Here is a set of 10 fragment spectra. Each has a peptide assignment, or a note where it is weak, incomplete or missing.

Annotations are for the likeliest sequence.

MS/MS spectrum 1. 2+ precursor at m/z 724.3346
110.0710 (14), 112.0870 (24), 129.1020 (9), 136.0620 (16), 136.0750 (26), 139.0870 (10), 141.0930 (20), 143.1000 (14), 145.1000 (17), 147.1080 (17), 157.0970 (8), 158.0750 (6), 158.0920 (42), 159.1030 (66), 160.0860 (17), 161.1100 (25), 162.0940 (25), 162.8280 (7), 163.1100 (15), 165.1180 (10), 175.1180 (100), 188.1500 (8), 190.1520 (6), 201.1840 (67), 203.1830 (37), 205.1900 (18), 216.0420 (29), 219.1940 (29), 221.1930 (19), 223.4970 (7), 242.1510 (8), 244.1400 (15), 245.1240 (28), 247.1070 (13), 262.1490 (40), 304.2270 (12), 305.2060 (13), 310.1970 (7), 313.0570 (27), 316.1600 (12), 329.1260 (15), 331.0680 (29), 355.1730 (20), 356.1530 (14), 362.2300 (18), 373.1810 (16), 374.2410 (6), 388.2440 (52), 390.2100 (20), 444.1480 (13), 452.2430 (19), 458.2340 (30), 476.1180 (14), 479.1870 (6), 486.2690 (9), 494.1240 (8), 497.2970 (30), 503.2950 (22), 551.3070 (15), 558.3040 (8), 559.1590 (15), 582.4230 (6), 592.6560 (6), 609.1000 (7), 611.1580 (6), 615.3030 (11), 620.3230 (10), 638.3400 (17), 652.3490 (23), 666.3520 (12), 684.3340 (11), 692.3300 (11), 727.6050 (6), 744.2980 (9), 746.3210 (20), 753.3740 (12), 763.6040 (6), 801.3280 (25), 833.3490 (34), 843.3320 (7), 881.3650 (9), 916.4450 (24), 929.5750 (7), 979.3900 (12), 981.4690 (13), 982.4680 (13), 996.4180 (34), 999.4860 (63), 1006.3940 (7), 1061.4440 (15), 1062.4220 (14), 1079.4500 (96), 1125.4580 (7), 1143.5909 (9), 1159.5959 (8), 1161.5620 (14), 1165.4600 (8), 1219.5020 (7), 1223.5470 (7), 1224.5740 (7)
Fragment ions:
  175.12 y1+
  262.15 y2+
  390.21 y3+
  503.30 y4+
  666.35 y5+
  833.35 y6+
  996.42 y7+
  452.24 b1+
  615.30 b2+
  158.09 y1-NH3+
  244.14 y2-H2O+
  245.12 y2-NH3+
  373.18 y3-NH3+
  486.27 y4-NH3+
  979.39 y7-NH3+
  551.31 b2-CH4SO+
  684.33 b3-H3PO4+
  881.37 b4-CH4SO+
  692.33 p-CH4SO++
  444.15 internal S[+79.9663]YI
  112.09 R-NH3 immonium
  136.08 Y immonium
Rank 1: [+304.2054]-M[+15.9949]YS[+79.9663]YIQSR (low, 50%); or [+304.2054]-M[+15.9949]YSY[+79.9663]IQSR (low, 45%)

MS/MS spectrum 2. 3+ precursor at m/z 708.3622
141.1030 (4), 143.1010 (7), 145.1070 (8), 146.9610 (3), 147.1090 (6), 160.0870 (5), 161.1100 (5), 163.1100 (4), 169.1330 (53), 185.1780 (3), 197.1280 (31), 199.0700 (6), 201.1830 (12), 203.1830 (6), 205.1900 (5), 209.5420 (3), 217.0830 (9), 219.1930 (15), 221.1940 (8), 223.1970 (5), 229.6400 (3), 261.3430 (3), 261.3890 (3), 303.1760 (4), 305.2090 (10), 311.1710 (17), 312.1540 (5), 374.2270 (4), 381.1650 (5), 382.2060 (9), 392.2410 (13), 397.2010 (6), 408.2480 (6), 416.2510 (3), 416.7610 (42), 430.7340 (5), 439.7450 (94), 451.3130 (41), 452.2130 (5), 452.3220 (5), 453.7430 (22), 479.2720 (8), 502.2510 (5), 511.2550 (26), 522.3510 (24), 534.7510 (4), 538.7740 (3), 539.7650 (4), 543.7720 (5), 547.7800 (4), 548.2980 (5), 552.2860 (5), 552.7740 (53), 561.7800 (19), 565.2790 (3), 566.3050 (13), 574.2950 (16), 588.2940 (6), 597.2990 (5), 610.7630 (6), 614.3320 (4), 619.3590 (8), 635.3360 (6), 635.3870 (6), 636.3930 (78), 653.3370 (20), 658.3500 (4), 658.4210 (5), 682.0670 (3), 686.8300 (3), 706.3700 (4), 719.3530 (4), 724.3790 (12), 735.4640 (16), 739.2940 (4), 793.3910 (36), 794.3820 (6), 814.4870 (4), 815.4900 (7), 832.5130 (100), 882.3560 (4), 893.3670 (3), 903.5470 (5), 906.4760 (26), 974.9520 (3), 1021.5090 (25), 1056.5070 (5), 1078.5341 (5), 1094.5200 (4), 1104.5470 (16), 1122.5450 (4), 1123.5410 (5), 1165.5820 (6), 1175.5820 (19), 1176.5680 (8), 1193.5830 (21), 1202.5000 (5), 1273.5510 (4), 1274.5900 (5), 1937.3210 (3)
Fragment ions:
  451.31 y1+
  522.35 y2+
  636.39 y3+
  735.46 y4+
  832.51 y5+
  416.76 y5++
  903.55 y6+
  392.24 b1+
  479.27 b2+
  566.31 b3+
  653.34 b4+
  724.38 b5+
  619.36 y3-NH3+
  815.49 y5-NH3+
  408.25 y5-NH3++
  548.30 b3-H2O+
  706.37 b5-H2O+
  793.39 b6-H3PO4+
  906.48 b7-H3PO4+
  1021.51 b8-H3PO4+
  1122.55 b9-H3PO4+
  1202.50 b9-H2O+
  1193.58 b10-H3PO4+
  1273.55 b10-H2O+
  169.13 internal PV-CO
  197.13 internal PV
  311.17 internal PVN
  382.21 internal APVN
  305.21 intact tag
  1123.54 b9-H3PO4+ isotope
Rank 1: [+304.2054]-SSSSAS[+79.9663]LDTAPVNAK[+304.2054] (high, 99%)
Precursor mass error: -5.7 ppm
Share of listed intensity explained: 53%

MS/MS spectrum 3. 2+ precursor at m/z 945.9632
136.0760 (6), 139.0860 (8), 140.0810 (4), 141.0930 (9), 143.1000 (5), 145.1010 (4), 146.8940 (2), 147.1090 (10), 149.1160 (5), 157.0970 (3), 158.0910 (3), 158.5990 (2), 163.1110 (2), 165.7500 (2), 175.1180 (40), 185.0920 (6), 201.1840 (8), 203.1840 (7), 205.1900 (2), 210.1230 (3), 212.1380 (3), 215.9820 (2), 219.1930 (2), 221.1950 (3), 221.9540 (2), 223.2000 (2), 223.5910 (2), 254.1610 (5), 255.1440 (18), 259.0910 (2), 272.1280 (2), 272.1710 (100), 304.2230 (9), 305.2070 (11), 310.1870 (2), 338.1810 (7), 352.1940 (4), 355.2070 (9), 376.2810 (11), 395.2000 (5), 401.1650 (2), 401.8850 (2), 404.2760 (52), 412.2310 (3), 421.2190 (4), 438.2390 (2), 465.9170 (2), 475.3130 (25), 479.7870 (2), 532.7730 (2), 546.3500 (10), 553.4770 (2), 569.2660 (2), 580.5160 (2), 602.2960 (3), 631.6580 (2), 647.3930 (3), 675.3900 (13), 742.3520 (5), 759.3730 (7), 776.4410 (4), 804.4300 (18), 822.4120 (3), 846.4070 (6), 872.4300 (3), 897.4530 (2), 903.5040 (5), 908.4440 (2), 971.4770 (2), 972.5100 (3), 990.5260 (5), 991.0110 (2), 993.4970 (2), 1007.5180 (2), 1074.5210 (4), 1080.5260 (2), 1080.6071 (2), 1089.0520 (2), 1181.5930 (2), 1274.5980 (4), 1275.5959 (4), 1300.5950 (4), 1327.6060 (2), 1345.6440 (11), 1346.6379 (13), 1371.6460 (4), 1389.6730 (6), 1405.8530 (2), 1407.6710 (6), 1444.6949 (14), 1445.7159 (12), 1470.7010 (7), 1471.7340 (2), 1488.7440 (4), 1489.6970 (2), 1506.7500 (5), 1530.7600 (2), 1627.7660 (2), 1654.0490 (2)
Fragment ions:
  175.12 y1+
  272.17 y2+
  404.28 b1+
  475.31 b2+
  546.35 b3+
  675.39 b4+
  804.43 b5+
  903.50 b6+
  990.53 b7+
  158.09 y1-NH3+
  255.14 y2-NH3+
  355.21 y3-H3PO4+
  972.51 b7-H2O+
  376.28 a1+
  647.39 a4+
  776.44 a5+
  157.10 internal SP-CO
  185.09 internal SP
  259.09 internal EE
  401.17 internal AAEE
  136.08 Y immonium
  305.21 intact tag
Rank 1: [+304.2054]-VAAEEVSPSYTT[+79.9663]PR (fairly high, 90%)
Precursor mass error: +2.1 ppm
Share of listed intensity explained: 53%

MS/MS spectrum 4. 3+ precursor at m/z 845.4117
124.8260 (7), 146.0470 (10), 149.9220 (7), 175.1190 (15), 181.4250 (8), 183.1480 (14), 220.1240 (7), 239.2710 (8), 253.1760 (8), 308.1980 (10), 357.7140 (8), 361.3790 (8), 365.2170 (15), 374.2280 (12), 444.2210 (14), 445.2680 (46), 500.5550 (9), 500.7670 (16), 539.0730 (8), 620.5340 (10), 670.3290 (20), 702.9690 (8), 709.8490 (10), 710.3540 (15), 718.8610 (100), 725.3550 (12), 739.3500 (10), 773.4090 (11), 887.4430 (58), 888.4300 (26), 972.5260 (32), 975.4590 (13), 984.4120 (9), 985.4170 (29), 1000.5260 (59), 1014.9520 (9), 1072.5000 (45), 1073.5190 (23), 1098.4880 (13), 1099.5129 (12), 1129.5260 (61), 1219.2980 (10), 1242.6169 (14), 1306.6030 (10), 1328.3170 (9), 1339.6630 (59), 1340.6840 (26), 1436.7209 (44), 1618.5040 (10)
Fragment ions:
  175.12 y1+
  725.36 y6+
  888.43 y7+
  975.46 y8+
  1072.50 y9+
  1129.53 y10+
  1242.62 y11+
  1339.66 y12+
  670.33 y12++
  1436.72 y13+
  718.86 y13++
  985.42 b7+
  709.85 y13-H2O++
  710.35 y13-NH3++
  445.27 b2-H3PO4+
  773.41 b6-H3PO4+
  887.44 b7-H3PO4+
  1000.53 b8-H3PO4+
  444.22 a1+
  308.20 internal LPP
  365.22 internal PPLG
Rank 1: [+304.2054]-S[+79.9663]APSSGNLPPLGPSYSNYSVR (fairly high, 95%)
Precursor mass error: -1.0 ppm
Share of listed intensity explained: 68%

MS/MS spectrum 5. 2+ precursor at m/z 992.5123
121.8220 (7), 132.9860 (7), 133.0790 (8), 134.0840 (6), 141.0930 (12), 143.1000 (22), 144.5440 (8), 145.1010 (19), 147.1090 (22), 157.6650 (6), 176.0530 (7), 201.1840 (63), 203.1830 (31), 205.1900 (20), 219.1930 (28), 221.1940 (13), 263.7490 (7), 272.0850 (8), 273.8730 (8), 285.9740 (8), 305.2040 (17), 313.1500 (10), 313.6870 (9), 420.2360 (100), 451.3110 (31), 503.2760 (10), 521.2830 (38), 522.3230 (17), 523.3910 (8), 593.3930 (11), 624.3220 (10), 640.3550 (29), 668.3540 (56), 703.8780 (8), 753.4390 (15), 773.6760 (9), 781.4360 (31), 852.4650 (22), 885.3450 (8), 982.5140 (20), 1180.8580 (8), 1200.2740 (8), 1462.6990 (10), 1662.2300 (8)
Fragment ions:
  451.31 y1+
  593.39 y3+
  420.24 b1+
  521.28 b2+
  668.35 b3+
  781.44 b4+
  852.47 b5+
  1462.70 b11+
  503.28 b2-H2O+
  640.36 a3+
  753.44 a4+
Rank 1: [+304.2054]-DTFLAET[+79.9663]ASAAAK[+304.2054] (low, 60%); or [+304.2054]-DTFLAETAS[+79.9663]AAAK[+304.2054] (very low, 35%)

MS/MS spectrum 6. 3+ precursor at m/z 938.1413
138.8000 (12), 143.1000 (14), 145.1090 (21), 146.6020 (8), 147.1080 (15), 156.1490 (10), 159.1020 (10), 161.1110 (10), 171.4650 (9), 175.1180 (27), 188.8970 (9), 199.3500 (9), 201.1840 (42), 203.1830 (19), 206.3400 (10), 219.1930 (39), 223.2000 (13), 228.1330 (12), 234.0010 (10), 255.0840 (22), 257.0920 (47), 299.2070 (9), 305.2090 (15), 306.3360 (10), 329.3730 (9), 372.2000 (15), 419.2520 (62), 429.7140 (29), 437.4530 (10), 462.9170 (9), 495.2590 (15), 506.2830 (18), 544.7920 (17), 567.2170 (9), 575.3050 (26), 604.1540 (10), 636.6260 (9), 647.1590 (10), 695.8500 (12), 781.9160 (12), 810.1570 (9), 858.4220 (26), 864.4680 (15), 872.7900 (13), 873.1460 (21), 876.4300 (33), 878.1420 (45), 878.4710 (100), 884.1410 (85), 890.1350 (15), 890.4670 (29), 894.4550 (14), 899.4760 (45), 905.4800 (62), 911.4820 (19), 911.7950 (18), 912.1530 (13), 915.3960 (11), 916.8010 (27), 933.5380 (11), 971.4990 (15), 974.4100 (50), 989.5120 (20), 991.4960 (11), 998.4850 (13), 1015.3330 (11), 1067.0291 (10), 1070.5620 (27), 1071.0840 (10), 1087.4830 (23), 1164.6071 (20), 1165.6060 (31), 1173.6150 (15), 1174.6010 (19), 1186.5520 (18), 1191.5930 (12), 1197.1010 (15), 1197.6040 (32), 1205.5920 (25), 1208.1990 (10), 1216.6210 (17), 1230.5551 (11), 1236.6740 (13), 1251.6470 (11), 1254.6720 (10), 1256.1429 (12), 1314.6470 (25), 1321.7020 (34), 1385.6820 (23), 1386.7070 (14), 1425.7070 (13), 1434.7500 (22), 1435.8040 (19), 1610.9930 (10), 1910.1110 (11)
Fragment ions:
  175.12 y1+
  1385.68 y9+
  1070.56 y16++
  419.25 b1+
  506.28 b2+
  974.41 b6+
  1087.48 b7+
  1186.55 b8+
  1314.65 b9+
  933.54 y5-CH4SO+
  911.48 y13-NH3++
  575.31 b3-H3PO4+
  876.43 b6-H3PO4+
  989.51 b7-H3PO4+
  1216.62 b9-H3PO4+
  905.48 p-H3PO4+++
  916.80 p-CH4SO+++
  305.21 intact tag
Rank 1: [+304.2054]-NSS[+79.9663]SVDLVQLAETSK[+304.2054]ENM[+15.9949]R (fairly high, 85%); or [+304.2054]-NSSS[+79.9663]VDLVQLAETSK[+304.2054]ENM[+15.9949]R (very low, 10%)
Precursor mass error: +3.0 ppm
Share of listed intensity explained: 26%

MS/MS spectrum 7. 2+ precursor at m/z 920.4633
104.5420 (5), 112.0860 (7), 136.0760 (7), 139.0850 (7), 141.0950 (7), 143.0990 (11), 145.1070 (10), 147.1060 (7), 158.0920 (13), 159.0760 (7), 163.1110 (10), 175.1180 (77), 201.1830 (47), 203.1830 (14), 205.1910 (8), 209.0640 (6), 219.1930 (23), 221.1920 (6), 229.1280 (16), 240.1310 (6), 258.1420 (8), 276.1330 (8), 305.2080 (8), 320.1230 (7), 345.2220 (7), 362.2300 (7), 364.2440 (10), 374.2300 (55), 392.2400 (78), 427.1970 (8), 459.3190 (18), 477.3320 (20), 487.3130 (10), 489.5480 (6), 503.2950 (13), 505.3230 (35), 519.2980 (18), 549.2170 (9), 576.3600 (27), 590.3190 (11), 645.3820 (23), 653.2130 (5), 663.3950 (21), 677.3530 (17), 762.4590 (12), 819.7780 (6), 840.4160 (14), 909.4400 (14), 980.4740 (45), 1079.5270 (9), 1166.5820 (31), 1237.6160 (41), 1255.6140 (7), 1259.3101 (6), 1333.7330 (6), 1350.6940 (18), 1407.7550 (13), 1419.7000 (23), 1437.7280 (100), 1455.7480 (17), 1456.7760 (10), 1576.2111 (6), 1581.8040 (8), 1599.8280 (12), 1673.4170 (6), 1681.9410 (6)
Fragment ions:
  175.12 y1+
  345.22 y3+
  503.30 y5+
  590.32 y6+
  677.35 y7+
  840.42 y8+
  392.24 b1+
  505.32 b2+
  576.36 b3+
  663.40 b4+
  762.46 b5+
  158.09 y1-NH3+
  229.13 y2-NH3+
  909.44 y9-H3PO4+
  980.47 y10-H3PO4+
  1079.53 y11-H3PO4+
  1166.58 y12-H3PO4+
  1237.62 y13-H3PO4+
  1350.69 y14-H3PO4+
  487.31 b2-H2O+
  645.38 b4-H2O+
  364.24 a1+
  477.33 a2+
  159.08 internal AS
  240.13 internal ASV-H2O
  258.14 internal ASV
  112.09 R-NH3 immonium
  136.08 Y immonium
  305.21 intact tag
Rank 1: [+304.2054]-SLASVAS[+79.9663]YSSASVAR (high, 99%)
Precursor mass error: +2.1 ppm
Share of listed intensity explained: 53%

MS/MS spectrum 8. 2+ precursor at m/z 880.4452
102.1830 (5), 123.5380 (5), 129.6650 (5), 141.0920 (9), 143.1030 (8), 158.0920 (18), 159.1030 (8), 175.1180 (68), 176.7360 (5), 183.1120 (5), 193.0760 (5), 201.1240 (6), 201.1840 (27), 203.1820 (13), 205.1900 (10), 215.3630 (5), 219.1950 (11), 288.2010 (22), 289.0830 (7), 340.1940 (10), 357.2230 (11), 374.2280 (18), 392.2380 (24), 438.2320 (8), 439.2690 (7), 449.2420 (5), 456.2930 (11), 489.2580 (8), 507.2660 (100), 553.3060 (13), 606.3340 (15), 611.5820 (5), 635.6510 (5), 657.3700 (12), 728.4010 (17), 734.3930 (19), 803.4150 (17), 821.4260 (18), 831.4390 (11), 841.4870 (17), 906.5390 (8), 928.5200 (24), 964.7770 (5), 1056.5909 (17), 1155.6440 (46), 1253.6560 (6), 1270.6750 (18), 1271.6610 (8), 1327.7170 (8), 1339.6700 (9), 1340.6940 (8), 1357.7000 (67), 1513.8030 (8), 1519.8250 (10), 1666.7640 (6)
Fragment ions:
  175.12 y1+
  288.20 y2+
  392.24 b1+
  507.27 b2+
  606.33 b3+
  734.39 b4+
  821.43 b5+
  158.09 y1-NH3+
  357.22 y3-H3PO4+
  456.29 y4-H3PO4+
  657.37 y6-H3PO4+
  728.40 y7-H3PO4+
  841.49 y8-H3PO4+
  928.52 y9-H3PO4+
  1155.64 y11-H3PO4+
  1270.68 y12-H3PO4+
  489.26 b2-H2O+
  803.42 b5-H2O+
  183.11 internal SL-H2O
  201.12 internal SL
Rank 1: [+304.2054]-SDVQSLASNVS[+79.9663]LR (high, 98%)
Precursor mass error: -3.5 ppm
Share of listed intensity explained: 56%

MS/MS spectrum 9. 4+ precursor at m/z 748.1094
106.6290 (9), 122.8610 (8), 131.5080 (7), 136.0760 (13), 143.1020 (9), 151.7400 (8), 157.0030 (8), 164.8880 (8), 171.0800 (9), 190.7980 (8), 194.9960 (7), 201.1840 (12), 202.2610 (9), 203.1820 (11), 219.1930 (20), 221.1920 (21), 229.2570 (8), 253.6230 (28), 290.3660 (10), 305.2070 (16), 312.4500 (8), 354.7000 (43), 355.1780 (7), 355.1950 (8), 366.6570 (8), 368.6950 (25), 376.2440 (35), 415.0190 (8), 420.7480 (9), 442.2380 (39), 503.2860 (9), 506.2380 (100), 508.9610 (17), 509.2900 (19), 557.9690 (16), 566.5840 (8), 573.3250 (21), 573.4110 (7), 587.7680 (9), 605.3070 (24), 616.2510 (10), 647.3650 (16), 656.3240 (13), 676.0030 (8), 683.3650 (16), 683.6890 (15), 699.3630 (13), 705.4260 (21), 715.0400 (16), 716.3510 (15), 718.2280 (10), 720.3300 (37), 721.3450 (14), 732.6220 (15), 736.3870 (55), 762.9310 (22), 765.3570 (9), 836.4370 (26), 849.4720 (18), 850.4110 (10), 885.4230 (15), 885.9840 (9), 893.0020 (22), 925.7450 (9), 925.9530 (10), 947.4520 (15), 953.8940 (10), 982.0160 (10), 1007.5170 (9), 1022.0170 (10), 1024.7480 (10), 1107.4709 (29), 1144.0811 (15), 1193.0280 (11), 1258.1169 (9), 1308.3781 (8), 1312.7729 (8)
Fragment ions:
  506.24 y4+
  253.62 y4++
  605.31 y5+
  720.33 y6+
  1107.47 y10+
  947.45 b5+
  442.24 y4-CH4SO+
  573.33 b3-H3PO4+
  736.39 b4-H3PO4+
  849.47 b5-H3PO4+
  705.43 b7-H3PO4++
  762.93 b8-H3PO4++
  1144.08 b15-H3PO4++
  136.08 Y immonium
Rank 1: [+304.2054]-AQS[+79.9663]YIQK[+304.2054]DM[+15.9949]IGSNEDVPM[+15.9949]SR (high, 99%)
Precursor mass error: -3.3 ppm
Share of listed intensity explained: 36%

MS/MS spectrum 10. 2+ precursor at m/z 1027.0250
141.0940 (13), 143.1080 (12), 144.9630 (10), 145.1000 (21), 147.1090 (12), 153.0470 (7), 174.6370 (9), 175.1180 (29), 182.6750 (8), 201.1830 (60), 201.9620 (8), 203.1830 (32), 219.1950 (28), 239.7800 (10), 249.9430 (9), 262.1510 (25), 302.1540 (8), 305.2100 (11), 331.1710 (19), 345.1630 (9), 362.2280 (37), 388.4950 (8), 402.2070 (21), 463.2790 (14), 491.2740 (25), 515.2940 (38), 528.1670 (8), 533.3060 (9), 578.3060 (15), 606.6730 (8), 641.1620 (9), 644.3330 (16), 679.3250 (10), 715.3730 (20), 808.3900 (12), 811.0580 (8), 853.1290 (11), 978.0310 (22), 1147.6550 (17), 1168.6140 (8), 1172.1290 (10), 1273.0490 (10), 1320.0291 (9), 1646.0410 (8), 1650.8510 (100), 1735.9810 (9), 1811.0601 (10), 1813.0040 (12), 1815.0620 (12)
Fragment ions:
  175.12 y1+
  262.15 y2+
  362.23 b1+
  491.27 b2+
  578.31 b3+
  808.39 b5+
  331.17 y3-H3PO4+
  402.21 y4-H3PO4+
  515.29 y5-H3PO4+
  644.33 y6-H3PO4+
  715.37 y7-H3PO4+
  1147.66 y8-H3PO4+
  679.33 y9-NH3++
  463.28 a2+
  978.03 p-H3PO4++
  305.21 intact tag
Rank 1: [+304.2054]-GESTEK[+304.2054]AELAS[+79.9663]SR (fairly high, 90%); or [+304.2054]-GESTEK[+304.2054]AELASS[+79.9663]R (very low, 5%)
Precursor mass error: +0.2 ppm
Share of listed intensity explained: 39%

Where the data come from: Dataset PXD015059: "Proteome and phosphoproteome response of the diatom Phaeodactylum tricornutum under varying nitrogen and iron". The specimen is from Phaeodactylum tricornutum. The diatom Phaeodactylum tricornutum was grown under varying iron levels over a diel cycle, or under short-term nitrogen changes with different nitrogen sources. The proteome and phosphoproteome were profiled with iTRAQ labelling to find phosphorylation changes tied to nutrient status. Cleaved with trypsin. The measurements were made on LTQ Orbitrap Velos.